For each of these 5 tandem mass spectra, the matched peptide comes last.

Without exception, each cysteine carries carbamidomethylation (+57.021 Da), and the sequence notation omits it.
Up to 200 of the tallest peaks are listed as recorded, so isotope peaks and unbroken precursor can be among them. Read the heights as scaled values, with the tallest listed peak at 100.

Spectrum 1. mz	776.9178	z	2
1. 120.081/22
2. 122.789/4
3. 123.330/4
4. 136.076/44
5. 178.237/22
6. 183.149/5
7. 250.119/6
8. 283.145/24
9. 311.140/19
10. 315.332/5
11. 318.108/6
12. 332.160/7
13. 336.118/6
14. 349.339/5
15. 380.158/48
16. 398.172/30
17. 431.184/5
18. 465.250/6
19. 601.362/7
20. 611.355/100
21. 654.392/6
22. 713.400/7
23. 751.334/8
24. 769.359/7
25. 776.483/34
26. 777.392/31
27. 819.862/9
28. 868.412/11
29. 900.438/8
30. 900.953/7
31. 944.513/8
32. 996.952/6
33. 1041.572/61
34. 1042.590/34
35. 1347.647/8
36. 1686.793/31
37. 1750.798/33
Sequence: FYSIPYAVPPVGNK as its M+1 isotope
Probability correct: 85%
Close rivals: something else (prob. 15%)
Mods: none; Formula: C76H110N16O19
Ion assignments: {"120.081": "immonium F", "136.076": "immonium Y", "283.145": "a2", "311.140": "b2", "332.160": "int(PYA)", "380.158": "b3-H2O", "398.172": "b3", "465.250": "int(PPVGN)", "611.355": "y6", "944.513": "y9", "1041.572": "y10"}

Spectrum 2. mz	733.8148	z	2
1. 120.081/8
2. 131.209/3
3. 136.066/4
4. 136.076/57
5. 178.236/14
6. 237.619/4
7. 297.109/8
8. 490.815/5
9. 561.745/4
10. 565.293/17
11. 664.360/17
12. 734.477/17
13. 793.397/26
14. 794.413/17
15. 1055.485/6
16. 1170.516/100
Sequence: RGFGFVEFDDYD
Probability correct: 90%
Close rivals: none
Mods: none; Formula: C68H87N15O22
Ion assignments: {"120.081": "immonium F", "136.076": "immonium Y", "297.109": "y2", "565.293": "b5", "664.360": "b6", "793.397": "b7", "1055.485": "b9", "1170.516": "b10"}

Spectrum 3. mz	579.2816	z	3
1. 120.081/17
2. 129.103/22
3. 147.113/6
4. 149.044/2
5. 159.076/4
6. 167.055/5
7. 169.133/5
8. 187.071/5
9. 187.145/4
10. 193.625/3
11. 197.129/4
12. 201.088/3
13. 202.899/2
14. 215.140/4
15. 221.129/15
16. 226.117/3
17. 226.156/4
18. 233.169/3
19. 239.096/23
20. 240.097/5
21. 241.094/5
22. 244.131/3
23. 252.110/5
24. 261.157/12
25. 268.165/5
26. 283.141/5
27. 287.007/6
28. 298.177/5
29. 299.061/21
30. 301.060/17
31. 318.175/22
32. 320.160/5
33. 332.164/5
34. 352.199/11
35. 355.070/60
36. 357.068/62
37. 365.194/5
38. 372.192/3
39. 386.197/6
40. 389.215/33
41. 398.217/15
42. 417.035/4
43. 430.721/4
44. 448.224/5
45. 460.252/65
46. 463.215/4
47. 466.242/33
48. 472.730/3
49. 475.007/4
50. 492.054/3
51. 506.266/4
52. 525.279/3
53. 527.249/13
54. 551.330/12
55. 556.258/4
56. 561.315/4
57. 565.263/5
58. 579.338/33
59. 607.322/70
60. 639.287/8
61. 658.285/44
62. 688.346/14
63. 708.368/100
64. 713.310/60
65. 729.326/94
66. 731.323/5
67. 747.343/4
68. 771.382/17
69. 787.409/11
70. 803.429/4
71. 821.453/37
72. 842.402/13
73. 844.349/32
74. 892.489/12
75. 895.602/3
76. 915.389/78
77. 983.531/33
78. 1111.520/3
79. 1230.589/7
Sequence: DAPKGDEMALTFAAGNK
Probability correct: 99%
Close rivals: none
Mods: none; Formula: C74H118N20O26S
Ion assignments: {"120.081": "immonium F", "129.103": "y1-H2O", "147.113": "y1", "159.076": "a2", "187.071": "b2", "187.145": "int(LT-CO)", "197.129": "int(LT-H2O)", "215.140": "int(LT)", "226.117": "b5-H2O++", "226.156": "int(PK)", "244.131": "y2-NH3", "261.157": "y2", "318.175": "y3", "320.160": "int(TFA)", "372.192": "y4-NH3", "389.215": "y4", "460.252": "y5", "527.249": "int(PKGDE)", "556.258": "b11-H2O++", "565.263": "b11++", "607.322": "y6", "658.285": "int(PKGDEM)", "708.368": "y7", "713.310": "b7", "821.453": "y8", "844.349": "b8", "892.489": "y9", "915.389": "b9"}

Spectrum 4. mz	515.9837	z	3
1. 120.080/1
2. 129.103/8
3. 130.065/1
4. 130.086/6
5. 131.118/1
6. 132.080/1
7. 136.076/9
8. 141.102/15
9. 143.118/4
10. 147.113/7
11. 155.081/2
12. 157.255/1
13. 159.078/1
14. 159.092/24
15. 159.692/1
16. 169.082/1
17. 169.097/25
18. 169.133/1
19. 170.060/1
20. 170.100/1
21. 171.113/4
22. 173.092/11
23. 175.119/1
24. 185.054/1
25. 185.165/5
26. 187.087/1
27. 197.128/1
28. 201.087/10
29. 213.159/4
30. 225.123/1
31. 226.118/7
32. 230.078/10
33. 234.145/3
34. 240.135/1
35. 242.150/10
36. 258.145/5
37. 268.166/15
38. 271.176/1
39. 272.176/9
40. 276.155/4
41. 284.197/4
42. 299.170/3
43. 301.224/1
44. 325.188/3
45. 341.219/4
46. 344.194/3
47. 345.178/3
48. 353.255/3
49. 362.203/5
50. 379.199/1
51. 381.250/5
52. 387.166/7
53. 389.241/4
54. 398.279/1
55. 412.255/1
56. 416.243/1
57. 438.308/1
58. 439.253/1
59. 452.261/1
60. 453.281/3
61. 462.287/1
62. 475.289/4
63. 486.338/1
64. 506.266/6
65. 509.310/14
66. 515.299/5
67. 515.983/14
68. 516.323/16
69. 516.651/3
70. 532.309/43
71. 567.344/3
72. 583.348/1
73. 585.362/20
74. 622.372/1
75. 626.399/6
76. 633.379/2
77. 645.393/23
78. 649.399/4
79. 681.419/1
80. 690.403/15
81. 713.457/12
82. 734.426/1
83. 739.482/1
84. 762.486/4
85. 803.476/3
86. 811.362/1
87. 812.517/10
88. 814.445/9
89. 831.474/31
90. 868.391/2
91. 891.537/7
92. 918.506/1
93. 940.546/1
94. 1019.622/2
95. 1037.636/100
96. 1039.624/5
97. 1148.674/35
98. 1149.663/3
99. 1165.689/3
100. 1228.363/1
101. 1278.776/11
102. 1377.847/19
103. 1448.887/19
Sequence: PAVIQPQVKPVLEK
Probability correct: 99%
Close rivals: none
Mods: none; Formula: C72H124N18O19
Ion assignments: {"129.103": "y1-H2O", "130.086": "y1-NH3", "141.102": "a2", "143.118": "int(AV-CO)", "147.113": "y1", "169.097": "b2", "169.133": "int(PV-CO)", "170.100": "b2 13C", "171.113": "int(AV)", "185.165": "int(VI-CO)", "197.128": "int(PV)", "213.159": "int(VI)", "226.118": "int(QP)", "242.150": "int(IQ)", "258.145": "y2-H2O", "268.166": "b3", "276.155": "y2", "284.197": "int(AVI)", "325.188": "int(PQV)", "341.219": "int(VIQ)", "353.255": "a4", "381.250": "b4", "389.241": "y3", "412.255": "int(AVIQ)", "438.308": "int(KPVL)", "439.253": "int(PVLE)", "453.281": "int(PQVK)", "462.287": "y8-NH3++", "509.310": "b5", "515.983": "p+++", "583.348": "y10++", "585.362": "y5", "713.457": "y6", "734.426": "b7", "812.517": "y7", "1019.622": "y9-H2O", "1037.636": "y9", "1148.674": "y10-NH3", "1165.689": "y10", "1278.776": "y11", "1377.847": "y12", "1448.887": "y13"}

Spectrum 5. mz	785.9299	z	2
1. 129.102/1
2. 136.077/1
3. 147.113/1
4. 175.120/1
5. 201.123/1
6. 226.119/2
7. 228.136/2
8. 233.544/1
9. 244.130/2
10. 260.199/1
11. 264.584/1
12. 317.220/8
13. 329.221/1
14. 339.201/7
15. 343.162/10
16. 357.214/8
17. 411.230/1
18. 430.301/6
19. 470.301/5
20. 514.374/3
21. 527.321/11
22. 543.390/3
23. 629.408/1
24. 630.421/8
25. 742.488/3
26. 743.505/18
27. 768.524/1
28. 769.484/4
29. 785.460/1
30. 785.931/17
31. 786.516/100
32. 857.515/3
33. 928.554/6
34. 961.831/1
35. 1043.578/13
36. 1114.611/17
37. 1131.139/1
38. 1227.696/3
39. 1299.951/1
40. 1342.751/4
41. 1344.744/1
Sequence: LNDLADADLDIILR as its M+1 isotope
Probability correct: 99%
Close rivals: none
Mods: none; Formula: C68H116N18O24
Ion assignments: {"175.120": "y1", "228.136": "b2", "343.162": "b3", "514.374": "y4", "629.408": "y5", "742.488": "y6", "857.515": "y7", "928.554": "y8", "1043.578": "y9", "1114.611": "y10", "1227.696": "y11"}

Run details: The study's record names Spodoptera frugiperda and Trichoplusia ni. The proteins had been digested by trypsin. The peak lists were processed by MaxQuant, which moves fragments of known charge to their 1+ m/z.